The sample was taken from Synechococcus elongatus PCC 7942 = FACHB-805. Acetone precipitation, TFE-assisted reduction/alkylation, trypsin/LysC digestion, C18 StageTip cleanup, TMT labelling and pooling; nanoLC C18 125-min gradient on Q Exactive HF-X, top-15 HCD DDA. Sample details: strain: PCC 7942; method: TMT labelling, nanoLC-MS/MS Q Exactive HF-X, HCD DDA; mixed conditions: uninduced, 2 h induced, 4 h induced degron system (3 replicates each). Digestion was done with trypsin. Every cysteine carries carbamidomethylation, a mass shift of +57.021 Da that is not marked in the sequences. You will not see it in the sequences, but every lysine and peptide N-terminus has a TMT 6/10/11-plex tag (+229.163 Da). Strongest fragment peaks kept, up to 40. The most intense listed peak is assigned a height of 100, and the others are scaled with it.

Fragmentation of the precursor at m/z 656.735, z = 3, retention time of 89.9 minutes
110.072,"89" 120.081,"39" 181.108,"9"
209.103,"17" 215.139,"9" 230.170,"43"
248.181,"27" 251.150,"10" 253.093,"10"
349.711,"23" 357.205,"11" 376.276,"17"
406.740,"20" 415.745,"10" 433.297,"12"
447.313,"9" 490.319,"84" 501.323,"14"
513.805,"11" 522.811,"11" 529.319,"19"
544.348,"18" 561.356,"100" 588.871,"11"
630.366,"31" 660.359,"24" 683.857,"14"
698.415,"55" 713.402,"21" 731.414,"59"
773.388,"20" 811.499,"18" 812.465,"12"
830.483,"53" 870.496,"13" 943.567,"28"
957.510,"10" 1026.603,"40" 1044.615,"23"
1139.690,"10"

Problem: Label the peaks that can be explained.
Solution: 561.356: y4, 110.072: H immonium, 490.319: y3, 731.414: b5, 698.415: y5, 830.483: b6, 230.170: whole tag, 1026.603: b8-H2O, 630.366: b4, 943.567: b7, 349.711: y5++, 1044.615: b8, 713.402: b5-H2O, 811.499: y6, 209.103: int. HA, 376.276: y1, 501.323: b3, 812.465: b6-H2O, 433.297: y2, 251.150: int. LH, 1139.690: b9-H2O, 215.139: int. LT, 181.108: int. HA-CO

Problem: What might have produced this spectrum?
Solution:
- SALETVLTILHAGGK (secure, 99%)

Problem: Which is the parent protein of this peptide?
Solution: DNA gyrase subunit B (SEB0035, Q8GIT7), residues 88 to 102; the same sequence is also encoded elsewhere (other genes: 1).

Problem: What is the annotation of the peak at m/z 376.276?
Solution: That peak, m/z 376.276, is y1: the last residue (K), charge 1+.

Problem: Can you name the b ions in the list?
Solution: b3, b4, b5, b6, b7 and b8.